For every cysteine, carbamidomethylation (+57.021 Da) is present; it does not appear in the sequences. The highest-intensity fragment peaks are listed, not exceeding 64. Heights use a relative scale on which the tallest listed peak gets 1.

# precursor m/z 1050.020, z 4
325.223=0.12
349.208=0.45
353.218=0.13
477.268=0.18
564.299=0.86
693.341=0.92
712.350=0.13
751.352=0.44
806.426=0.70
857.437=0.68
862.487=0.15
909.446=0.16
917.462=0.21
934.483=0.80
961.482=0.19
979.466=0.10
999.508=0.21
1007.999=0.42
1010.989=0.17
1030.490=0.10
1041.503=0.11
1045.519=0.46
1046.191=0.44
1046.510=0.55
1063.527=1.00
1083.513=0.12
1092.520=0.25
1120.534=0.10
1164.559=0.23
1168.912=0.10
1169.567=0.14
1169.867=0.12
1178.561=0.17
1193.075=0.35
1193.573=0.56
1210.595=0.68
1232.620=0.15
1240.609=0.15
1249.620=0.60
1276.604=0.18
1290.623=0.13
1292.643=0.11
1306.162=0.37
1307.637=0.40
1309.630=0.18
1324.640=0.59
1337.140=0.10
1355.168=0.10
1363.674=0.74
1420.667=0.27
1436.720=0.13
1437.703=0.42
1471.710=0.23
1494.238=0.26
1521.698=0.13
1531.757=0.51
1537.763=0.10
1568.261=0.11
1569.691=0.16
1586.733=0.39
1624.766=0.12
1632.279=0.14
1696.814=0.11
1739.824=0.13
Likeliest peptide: LGTVATYRGPSEGFTSDKFPSEGLLDFNFEQLESQTTK - 0.90
Intensity explained: 68%
Species: Homo sapiens
Residues the ladder does not order: L1-R8, G9-E12, G13-F14, S16-D17, K18-F19, P20-E22, T36-K38
Explained peaks: y3 (349.208) | b4-H2O (353.218) | y4 (477.268) | y5 (564.299) | y6 (693.341) | y7 (806.426) | b8 (862.487) | b26 3+ (909.446) | y8-NH3 (917.462) | y8 (934.483) | b19 2+ (1007.999) | b29 3+ (1045.519) | y9-NH3 (1046.510) | y9 (1063.527) | y19-NH3 2+ (1083.513) | b22 2+ (1164.559) | b32 3+ (1168.912) | b23 2+ (1193.075) | y10-NH3 (1193.573) | y10 (1210.595) | b12 (1232.620) | b24-H2O 2+ (1240.609) | b24 2+ (1249.620) | b25 2+ (1306.162) | y11 (1324.640) | b26-NH3 2+ (1355.168) | b26 2+ (1363.674) | b14 (1436.720) | y12 (1471.710) | b28 2+ (1494.238) | b15 (1537.763) | y13-NH3 (1569.691) | y13 (1586.733) | b30 2+ (1632.279) | b17 (1739.824)

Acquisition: The sample analysed here came from Homo sapiens. Conditions of this sample: strain: U2OS; treatment: untreated; time: 0 h; extract: His10-SUMO-2 conjugate purification (denaturing). Digested with trypsin. The fragmentation method was HCD.